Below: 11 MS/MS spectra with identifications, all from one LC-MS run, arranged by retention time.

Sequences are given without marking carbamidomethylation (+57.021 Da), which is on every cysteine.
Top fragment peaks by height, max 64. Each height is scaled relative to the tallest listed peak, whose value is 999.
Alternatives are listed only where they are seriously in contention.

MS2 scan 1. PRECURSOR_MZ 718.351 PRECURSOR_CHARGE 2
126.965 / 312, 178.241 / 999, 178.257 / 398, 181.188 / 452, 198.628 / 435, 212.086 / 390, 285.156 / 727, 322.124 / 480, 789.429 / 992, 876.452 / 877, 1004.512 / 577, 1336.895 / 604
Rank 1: VGQM[Oxidation]QSSLTQGQR
Estimated confidence: 90%
Modifications: oxidation on M4; Intensity explained: 44%; Cleavages seen: 4 of 12; Protein: RNA helicase (ddx-27, Q95XM9)
Marked peaks: b3 = 285.16, y7 = 789.43, y8 = 876.45, y9 = 1004.51

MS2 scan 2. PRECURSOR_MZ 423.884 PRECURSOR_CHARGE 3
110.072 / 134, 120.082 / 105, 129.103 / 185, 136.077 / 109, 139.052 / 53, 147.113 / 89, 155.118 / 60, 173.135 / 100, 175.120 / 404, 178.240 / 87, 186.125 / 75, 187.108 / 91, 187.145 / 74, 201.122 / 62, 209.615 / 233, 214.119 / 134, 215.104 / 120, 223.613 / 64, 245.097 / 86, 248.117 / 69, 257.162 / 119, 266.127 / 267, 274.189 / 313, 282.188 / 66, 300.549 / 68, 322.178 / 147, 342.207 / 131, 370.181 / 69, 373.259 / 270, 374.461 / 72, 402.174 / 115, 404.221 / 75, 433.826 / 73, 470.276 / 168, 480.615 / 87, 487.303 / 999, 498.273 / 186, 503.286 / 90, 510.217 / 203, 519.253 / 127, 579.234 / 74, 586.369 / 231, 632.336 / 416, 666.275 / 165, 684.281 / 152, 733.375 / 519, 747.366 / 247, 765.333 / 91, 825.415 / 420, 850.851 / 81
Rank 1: GAHPM[Oxidation]SSVNVVR
Estimated confidence: 99%
Modifications: oxidation on M5; Intensity explained: 48%; Cleavages seen: 7 of 11; Protein: Anaphase-promoting complex subunit 4-like WD40 domain-containing protein (aipl-1, O17939)
Marked peaks: imm H = 110.07, y1 = 175.12, internal-VN-CO = 186.13, internal-SV = 187.11, internal-VN = 214.12, internal-PM[Oxidation] = 245.10, b3-H2O = 248.12, y2-NH3 = 257.16, b3 = 266.13, y2 = 274.19, y3 = 373.26, y4-NH3 = 470.28, y4 = 487.30, b5 = 510.22, b6-H2O = 579.23, y5 = 586.37, b7-H2O = 666.28, b7 = 684.28, b8-H2O = 765.33

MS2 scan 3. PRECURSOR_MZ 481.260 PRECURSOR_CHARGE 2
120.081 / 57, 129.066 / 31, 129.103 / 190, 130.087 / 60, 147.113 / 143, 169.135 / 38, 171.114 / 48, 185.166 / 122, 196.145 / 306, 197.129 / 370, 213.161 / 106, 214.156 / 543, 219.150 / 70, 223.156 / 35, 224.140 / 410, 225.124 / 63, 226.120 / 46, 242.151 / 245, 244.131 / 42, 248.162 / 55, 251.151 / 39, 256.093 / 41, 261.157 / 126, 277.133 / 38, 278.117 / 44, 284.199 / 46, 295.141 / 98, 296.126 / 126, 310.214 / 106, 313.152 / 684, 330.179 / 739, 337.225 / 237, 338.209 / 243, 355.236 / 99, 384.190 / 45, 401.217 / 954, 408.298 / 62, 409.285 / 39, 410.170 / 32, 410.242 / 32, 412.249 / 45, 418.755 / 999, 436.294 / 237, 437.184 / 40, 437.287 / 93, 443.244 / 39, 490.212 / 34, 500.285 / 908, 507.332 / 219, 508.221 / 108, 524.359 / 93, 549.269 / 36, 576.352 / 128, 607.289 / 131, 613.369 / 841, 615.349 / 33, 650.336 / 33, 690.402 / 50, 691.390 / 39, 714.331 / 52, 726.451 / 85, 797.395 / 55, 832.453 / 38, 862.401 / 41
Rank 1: QLLGIM[Oxidation]DR
Estimated confidence: 95%
Modifications: oxidation on M6; Intensity explained: 21%; Cleavages seen: 3 of 7; Protein: Probable pre-mRNA-splicing factor ATP-dependent RNA helicase mog-5 (mog-5, Q09530)
Marked peaks: a2 = 214.16, b2-H2O = 224.14, b2-NH3 = 225.12, b2 = 242.15, internal-LLG = 284.20, y5-H2O(2+) = 295.14, b3-H2O = 337.23, b3-NH3 = 338.21, b3 = 355.24, y3 = 437.18, b5-H2O = 507.33, y5 = 607.29

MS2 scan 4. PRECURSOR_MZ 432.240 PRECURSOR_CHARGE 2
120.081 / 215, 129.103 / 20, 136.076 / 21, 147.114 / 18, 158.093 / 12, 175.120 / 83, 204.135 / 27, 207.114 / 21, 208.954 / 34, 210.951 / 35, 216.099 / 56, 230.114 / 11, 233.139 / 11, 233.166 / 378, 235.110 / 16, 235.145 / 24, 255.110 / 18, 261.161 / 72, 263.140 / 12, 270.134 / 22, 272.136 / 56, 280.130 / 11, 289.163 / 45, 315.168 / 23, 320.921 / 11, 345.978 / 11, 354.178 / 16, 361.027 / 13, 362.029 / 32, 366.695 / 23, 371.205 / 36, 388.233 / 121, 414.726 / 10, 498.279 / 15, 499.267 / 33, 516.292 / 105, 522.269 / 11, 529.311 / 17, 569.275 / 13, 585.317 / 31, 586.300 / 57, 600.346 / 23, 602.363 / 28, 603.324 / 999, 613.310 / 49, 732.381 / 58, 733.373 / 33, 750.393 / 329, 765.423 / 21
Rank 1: LFSQVNR
Estimated confidence: 99%
Modifications: none; Intensity explained: 84%; Cleavages seen: 6 of 6; Protein: Nematode cuticle collagen N-terminal domain-containing protein (col-124, Q9NAR3)
Marked peaks: imm F = 120.08, y1-NH3 = 158.09, y1 = 175.12, internal-FS-CO = 207.11, internal-SQ = 216.10, a2 = 233.17, internal-FS = 235.11, b2 = 261.16, y2-NH3 = 272.14, y2 = 289.16, internal-SQV = 315.17, y6-H2O(2+) = 366.70, y3-NH3 = 371.21, y3 = 388.23, y4-H2O = 498.28, y4-NH3 = 499.27, y4 = 516.29, y5-H2O = 585.32, y5-NH3 = 586.30, y5 = 603.32, y6-H2O = 732.38, y6-NH3 = 733.37, y6 = 750.39

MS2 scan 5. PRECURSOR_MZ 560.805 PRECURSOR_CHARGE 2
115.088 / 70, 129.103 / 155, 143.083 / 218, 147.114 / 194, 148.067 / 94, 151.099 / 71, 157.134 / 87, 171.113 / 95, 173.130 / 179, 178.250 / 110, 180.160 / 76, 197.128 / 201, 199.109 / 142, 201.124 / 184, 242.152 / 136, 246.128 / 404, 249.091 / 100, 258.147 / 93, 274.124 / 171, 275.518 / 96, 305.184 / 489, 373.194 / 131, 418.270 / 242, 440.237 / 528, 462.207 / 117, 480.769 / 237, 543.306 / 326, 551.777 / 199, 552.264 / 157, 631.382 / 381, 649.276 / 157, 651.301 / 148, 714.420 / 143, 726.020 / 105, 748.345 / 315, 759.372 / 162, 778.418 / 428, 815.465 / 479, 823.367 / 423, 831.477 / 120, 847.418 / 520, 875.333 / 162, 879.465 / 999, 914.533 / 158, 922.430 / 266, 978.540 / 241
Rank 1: AAVTM[Oxidation]NVIGTK
Estimated confidence: 99%
Modifications: oxidation on M5; Intensity explained: 50%; Cleavages seen: 7 of 10; Protein: Fatty acyl-CoA reductase (fard-1, Q9TZL9)
Marked peaks: a2 = 115.09, y1-H2O = 129.10, b2 = 143.08, y1 = 147.11, b3 = 242.15, y3 = 305.18, y4 = 418.27, y8(2+) = 440.24, internal-VTM[Oxidation]N = 462.21, y9-H2O(2+) = 480.77, y6 = 631.38, y7-CH4SO = 714.42, y7 = 778.42, y8-CH4SO = 815.47, y8 = 879.47, y9-CH4SO = 914.53, y9 = 978.54

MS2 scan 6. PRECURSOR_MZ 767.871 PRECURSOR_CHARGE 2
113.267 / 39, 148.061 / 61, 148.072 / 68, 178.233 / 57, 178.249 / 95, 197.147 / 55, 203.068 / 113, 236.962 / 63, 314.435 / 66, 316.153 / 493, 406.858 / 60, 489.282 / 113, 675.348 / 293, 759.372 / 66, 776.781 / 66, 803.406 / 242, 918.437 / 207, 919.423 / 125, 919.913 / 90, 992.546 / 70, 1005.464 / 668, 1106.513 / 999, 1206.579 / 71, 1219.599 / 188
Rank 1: SDLLTSDQGESAGVR
Estimated confidence: 99%
Modifications: none; Intensity explained: 76%; Cleavages seen: 8 of 14; Protein: RRM domain-containing protein (rbd-1, Q9XU67)
Marked peaks: b2 = 203.07, b3 = 316.15, y5 = 489.28, y7 = 675.35, y8 = 803.41, y9 = 918.44, y10 = 1005.46, y11 = 1106.51, y12 = 1219.60

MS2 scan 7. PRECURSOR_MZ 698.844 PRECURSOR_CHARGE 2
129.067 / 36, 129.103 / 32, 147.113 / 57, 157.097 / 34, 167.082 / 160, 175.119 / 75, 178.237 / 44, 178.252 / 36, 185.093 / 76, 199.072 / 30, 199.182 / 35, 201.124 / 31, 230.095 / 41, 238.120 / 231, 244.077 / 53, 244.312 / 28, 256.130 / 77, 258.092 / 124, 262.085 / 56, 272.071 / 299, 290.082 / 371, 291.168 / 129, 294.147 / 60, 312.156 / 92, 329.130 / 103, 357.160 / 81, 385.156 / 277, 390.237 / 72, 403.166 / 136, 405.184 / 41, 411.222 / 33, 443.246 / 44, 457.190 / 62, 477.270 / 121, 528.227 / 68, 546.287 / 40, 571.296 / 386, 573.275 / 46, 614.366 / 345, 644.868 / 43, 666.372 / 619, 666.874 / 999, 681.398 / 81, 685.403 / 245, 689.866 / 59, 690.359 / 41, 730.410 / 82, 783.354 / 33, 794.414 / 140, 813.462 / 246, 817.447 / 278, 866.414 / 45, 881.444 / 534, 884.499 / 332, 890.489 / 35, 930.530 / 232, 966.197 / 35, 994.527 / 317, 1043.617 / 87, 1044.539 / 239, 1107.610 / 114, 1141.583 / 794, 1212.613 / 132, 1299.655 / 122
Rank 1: ECIISGM[Oxidation]LSVSGK
Estimated confidence: 99%
Modifications: oxidation on M7; Intensity explained: 34%; Cleavages seen: 8 of 12; Protein: Rab GDP dissociation inhibitor (gdi-1, Q2V4S2)
Marked peaks: y1-H2O = 129.10, y1 = 147.11, a2 = 262.09, b2-H2O = 272.07, b2 = 290.08, y3 = 291.17, b3-H2O = 385.16, y4 = 390.24, b3 = 403.17, internal-ISGM[Oxidation] = 405.18, y5 = 477.27, y8-CH4SO = 730.41, y8 = 794.41, y9-CH4SO = 817.45, y9 = 881.44, y10-CH4SO = 930.53, y10 = 994.53, y11-CH4SO = 1043.62, y11 = 1107.61

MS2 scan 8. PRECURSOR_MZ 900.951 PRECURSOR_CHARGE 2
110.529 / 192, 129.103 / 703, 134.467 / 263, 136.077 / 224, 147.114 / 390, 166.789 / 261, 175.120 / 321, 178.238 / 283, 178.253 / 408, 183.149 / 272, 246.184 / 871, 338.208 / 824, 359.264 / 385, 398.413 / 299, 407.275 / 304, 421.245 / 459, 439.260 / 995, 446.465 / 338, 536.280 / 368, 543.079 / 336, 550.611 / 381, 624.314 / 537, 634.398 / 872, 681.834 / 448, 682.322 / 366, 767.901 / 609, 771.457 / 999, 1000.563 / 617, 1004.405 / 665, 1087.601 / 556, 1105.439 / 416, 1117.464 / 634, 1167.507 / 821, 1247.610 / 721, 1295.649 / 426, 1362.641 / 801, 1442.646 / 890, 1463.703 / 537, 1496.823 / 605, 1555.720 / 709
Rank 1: [Gln->pyro-Glu]-QLLTDCSTQHFQLVK
Estimated confidence: 99%
Modifications: cyclisation to pyroglutamate on the N-terminus; Intensity explained: 64%; Cleavages seen: 10 of 14; Protein: Calponin-homology (CH) domain-containing protein (cpt-2, G5ECS9)
Marked peaks: y1-H2O = 129.10, y1 = 147.11, y2 = 246.18, b3 = 338.21, y3 = 359.26, b4-H2O = 421.25, b4 = 439.26, b5-H2O = 536.28, y10(2+) = 624.31, y5 = 634.40, y11(2+) = 681.83, y6 = 771.46, y8 = 1000.56, y9 = 1087.60, b10 = 1167.51, y10 = 1247.61, y11 = 1362.64, b12 = 1442.65, y12 = 1463.70, b13 = 1555.72

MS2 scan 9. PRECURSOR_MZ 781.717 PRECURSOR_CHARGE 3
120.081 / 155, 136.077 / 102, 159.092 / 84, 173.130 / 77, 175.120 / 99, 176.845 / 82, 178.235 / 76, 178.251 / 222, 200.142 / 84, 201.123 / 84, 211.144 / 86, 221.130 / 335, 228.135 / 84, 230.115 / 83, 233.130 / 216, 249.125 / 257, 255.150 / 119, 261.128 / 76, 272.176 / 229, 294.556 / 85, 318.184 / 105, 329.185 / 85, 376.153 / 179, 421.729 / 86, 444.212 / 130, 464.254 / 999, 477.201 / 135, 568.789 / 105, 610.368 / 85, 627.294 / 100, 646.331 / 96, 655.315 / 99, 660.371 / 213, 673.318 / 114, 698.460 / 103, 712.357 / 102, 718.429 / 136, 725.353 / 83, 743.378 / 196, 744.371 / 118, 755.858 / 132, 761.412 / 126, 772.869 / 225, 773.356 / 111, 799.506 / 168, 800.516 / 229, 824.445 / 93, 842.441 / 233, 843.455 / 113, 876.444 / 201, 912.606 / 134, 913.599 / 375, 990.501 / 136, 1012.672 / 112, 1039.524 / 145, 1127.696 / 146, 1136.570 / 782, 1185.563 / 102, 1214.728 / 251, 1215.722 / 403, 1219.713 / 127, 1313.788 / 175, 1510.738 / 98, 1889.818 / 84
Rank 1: WIDTQVVFAM[Oxidation]PYDTPVPGYK
Estimated confidence: 90%
Modifications: oxidation on M10; Intensity explained: 42%; Cleavages seen: 8 of 19; Protein: Alpha-1,4 glucan phosphorylase (pygl-1, Q9N5U1)
Marked peaks: imm F = 120.08, imm Y = 136.08, imm W = 159.09, a2 = 272.18, internal-VFA = 318.18, internal-TQV = 329.19, internal-PYD = 376.15, internal-DTQV = 444.21, y4 = 464.25, internal-PYDT = 477.20, y10(2+) = 568.79, b5-NH3 = 627.29, y6 = 660.37, b6-H2O = 725.35, b6 = 743.38, y7 = 761.41, b7-H2O = 824.45, b7 = 842.44, y8 = 876.44, y9 = 1039.52, y10 = 1136.57

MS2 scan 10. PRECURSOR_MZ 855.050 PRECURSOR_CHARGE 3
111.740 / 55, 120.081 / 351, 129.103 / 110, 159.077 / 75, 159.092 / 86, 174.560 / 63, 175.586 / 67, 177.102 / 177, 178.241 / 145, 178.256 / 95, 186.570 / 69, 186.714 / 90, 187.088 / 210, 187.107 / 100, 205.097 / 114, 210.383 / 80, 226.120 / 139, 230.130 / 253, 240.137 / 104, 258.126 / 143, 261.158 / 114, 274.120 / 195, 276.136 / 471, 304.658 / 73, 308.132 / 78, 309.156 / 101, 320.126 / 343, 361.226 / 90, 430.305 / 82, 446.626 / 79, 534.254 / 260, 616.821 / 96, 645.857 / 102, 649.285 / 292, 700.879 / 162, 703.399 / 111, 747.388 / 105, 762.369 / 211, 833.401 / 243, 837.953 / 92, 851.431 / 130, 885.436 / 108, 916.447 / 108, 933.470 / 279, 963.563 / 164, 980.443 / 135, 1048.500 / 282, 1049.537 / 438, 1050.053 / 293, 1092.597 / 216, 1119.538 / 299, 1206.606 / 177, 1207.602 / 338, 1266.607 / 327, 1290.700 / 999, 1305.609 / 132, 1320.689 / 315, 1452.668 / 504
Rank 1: GFDVTAQKDIDDFMM[Oxidation]ALDGSENK
Estimated confidence: 90%
Modifications: oxidation on M15; Intensity explained: 30%; Cleavages seen: 10 of 22; Protein: Enolase (enol-1, Q27527)
Marked peaks: imm F = 120.08, y1-H2O = 129.10, a2 = 177.10, b2-H2O = 187.09, b2 = 205.10, y2 = 261.16, b3 = 320.13, y5 = 534.25, y6 = 649.29, y7 = 762.37, y8 = 833.40, y9-CH4SO = 916.45, y9 = 980.44, b12 = 1305.61, b13 = 1452.67

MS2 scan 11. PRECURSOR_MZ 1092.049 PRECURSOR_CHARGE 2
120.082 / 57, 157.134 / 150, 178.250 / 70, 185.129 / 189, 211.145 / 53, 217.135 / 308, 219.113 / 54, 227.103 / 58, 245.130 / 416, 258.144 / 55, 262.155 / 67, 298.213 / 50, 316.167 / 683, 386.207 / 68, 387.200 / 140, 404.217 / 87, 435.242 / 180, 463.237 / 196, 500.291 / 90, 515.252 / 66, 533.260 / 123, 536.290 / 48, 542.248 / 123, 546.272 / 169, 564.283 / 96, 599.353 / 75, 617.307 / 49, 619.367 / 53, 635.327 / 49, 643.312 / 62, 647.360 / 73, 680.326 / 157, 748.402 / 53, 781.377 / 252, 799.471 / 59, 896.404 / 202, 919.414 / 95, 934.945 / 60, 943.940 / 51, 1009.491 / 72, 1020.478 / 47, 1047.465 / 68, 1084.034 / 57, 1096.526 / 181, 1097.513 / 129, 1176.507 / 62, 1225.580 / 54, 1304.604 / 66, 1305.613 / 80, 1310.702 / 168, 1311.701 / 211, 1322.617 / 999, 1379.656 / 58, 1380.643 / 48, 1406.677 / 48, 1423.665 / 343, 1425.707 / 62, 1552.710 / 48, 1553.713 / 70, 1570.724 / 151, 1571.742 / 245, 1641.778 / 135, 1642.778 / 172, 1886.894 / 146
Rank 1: ALLPFAFTPESLDTFEQEK
Estimated confidence: 99%
Modifications: none; Intensity explained: 68%; Cleavages seen: 14 of 18; Protein: Cytidine deaminase (cdd-2, Q20628)
Marked peaks: imm F = 120.08, a2 = 157.13, b2 = 185.13, internal-LP = 211.15, internal-PF-CO = 217.14, internal-FA = 219.11, internal-PE = 227.10, internal-PF = 245.13, y2-H2O = 258.14, b3 = 298.21, internal-PFA = 316.17, y3-H2O = 386.21, y3 = 404.22, internal-PFAF = 463.24, y4-H2O = 515.25, y4 = 533.26, internal-PESLD = 542.25, internal-PFAFT = 564.28, y5 = 680.33, y6 = 781.38, y7 = 896.40, y16-NH3(2+) = 934.95, y8 = 1009.49, y9 = 1096.53, y10 = 1225.58, y11-H2O = 1304.60, y11-NH3 = 1305.61, y11 = 1322.62, y12 = 1423.67, y13-H2O = 1552.71, y13-NH3 = 1553.71, y13 = 1570.72, y14 = 1641.78, y14 isotope = 1642.78

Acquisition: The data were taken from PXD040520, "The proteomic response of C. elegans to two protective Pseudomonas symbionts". Sampled organism(s): Caenorhabditis elegans. Sample conditions: material: whole body; genotype: wild type; treatment: Pseudomonas lurida MYb11; time: 12 h post L4 (young adult); medium: peptone-free medium plates. The protein sample was treated with trypsin for digestion. The instrument in this experiment was Orbitrap Fusion Lumos; ions were fragmented by HCD.